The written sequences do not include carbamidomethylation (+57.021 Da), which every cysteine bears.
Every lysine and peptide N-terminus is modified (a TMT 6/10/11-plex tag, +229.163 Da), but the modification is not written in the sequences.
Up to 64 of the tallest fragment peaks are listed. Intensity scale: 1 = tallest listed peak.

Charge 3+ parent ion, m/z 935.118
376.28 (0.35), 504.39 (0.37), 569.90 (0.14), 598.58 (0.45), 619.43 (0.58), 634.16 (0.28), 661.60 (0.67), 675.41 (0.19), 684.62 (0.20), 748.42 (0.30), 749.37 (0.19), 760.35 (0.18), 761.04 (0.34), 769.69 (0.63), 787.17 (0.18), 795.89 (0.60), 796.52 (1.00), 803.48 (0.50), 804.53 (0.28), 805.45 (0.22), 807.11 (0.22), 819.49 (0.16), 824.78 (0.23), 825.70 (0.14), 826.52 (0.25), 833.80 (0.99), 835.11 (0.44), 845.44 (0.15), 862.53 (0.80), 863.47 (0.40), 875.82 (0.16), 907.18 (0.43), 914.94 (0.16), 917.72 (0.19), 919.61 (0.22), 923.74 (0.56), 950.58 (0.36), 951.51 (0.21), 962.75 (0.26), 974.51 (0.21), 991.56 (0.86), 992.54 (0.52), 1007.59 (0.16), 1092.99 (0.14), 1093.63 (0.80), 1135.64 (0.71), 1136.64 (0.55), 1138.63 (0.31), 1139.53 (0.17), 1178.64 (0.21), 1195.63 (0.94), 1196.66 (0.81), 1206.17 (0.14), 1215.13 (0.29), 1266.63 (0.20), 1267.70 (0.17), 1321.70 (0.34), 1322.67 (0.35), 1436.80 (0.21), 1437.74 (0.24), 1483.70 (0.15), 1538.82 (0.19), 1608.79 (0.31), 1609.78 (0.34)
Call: WTGTQFGQWDTAGFENEDQK (99%)
Elemental formula: C120[13C]8H181N29[15N]2O40; Calculated mass: 2802.3291 Da; Intensity explained: 72%; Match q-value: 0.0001; Protein: Lysine-rich nucleolar protein 1 (KNOP1, Q1ED39); Taxon: Homo sapiens
Labelled peaks:
376.28 (0.35) (y1), 504.39 (0.37) (y2), 569.90 (0.14) (y7^2), 598.58 (0.45) (y8^2), 619.43 (0.58) (y3), 634.16 (0.28) (y9^2), 661.60 (0.67) (n/a), 675.41 (0.19) (b4), 684.62 (0.20) (y10^2), 748.42 (0.30) (y4), 749.37 (0.19) (y4 M+1), 760.35 (0.18) (b11-H2O^2), 761.04 (0.34) (n/a), 769.69 (0.63) (b11^2), 787.17 (0.18) (n/a), 795.89 (0.60) (b12-H2O^2), 796.52 (1.00) (n/a), 803.48 (0.50) (b5), 804.53 (0.28) (b5 M+1), 805.45 (0.22) (n/a), 807.11 (0.22) (n/a), 819.49 (0.16) (n/a), 824.78 (0.23) (n/a), 825.70 (0.14) (n/a), 826.52 (0.25) (n/a), 833.80 (0.99) (b13^2), 835.11 (0.44) (y12^2), 845.44 (0.15) (y5-NH3), 862.53 (0.80) (y5), 863.47 (0.40) (y5 M+1), 875.82 (0.16) (n/a), 907.18 (0.43) (b14^2), 914.94 (0.16) (n/a), 917.72 (0.19) (n/a), 919.61 (0.22) (n/a), 923.74 (0.56) (n/a), 950.58 (0.36) (b6), 951.51 (0.21) (b6 M+1), 962.75 (0.26) (b15-H2O^2), 974.51 (0.21) (y6-NH3), 991.56 (0.86) (y6), 992.54 (0.52) (y6 M+1), 1007.59 (0.16) (b7), 1092.99 (0.14) (b17^2), 1093.63 (0.80) (n/a), 1135.64 (0.71) (b8), 1136.64 (0.55) (b8 M+1), 1138.63 (0.31) (y7), 1139.53 (0.17) (y7 M+1), 1178.64 (0.21) (y8-NH3), 1195.63 (0.94) (y8), 1196.66 (0.81) (y8 M+1), 1206.17 (0.14) (n/a), 1215.13 (0.29) (n/a), 1266.63 (0.20) (y9), 1267.70 (0.17) (y9 M+1), 1321.70 (0.34) (b9), 1322.67 (0.35) (b9 M+1), 1436.80 (0.21) (b10), 1437.74 (0.24) (n/a), 1483.70 (0.15) (n/a), 1538.82 (0.19) (n/a), 1608.79 (0.31) (b12), 1609.78 (0.34) (b12 M+1)

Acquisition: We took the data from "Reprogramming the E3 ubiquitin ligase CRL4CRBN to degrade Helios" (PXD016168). The material is from Homo sapiens. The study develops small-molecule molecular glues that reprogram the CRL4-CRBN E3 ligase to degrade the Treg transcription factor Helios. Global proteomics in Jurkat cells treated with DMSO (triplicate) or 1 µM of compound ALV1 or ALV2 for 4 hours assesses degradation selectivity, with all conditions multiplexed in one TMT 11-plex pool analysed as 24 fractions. Experimental condition: run type: fraction series; strain: Jurkat; material: cells; health: T-cell acute lymphoblastic leukemia cell line; time: 4 hours; tmt channels: vehicle (DMSO) x3, ALV1 1 µM, ALV2 1 µM; fraction: 8. The digestion used trypsin. The measurements used Orbitrap Fusion Lumos as the mass spectrometer and CID for fragmentation. The fragment scans are low resolution (about ±0.5 m/z).